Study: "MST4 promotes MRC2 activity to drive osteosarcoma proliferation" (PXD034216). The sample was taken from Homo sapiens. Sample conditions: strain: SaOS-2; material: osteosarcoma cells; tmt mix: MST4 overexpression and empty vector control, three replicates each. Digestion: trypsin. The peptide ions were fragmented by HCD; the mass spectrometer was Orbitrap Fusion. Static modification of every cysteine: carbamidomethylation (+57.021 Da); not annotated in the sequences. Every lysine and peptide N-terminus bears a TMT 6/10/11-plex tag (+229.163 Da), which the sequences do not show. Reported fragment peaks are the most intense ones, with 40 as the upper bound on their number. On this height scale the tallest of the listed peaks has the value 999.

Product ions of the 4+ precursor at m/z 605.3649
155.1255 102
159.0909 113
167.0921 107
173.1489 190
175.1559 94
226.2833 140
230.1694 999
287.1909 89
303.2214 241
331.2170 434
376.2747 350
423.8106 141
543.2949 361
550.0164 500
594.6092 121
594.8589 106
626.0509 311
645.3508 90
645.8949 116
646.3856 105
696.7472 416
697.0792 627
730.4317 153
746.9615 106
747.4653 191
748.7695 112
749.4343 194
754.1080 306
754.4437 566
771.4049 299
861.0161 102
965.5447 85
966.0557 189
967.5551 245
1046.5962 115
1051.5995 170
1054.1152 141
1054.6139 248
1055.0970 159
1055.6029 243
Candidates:
1) TPDLDKWEEIKK [0.99]
Modified residues: only the fixed ones | Formula: C100[13C]16H188N20[15N]4O30 | Error: -1.5 ppm | Intensity explained: 52% | Bond coverage: 6 of 11 | Stretches of unproven order: P2-D3, L4-D5, W7-E9, I10-K11
Annotated peaks: 159.09 is imm(W); 230.17 is whole tag; 303.22 is a1; 331.22 is b1; 376.27 is y1; 423.81 is y3++; 543.29 is b3; 550.02 is y7+++; 626.05 is y9+++; 645.89 is y6++; 696.75 is y11+++; 697.08 is y11+++ 13C; 771.40 is b5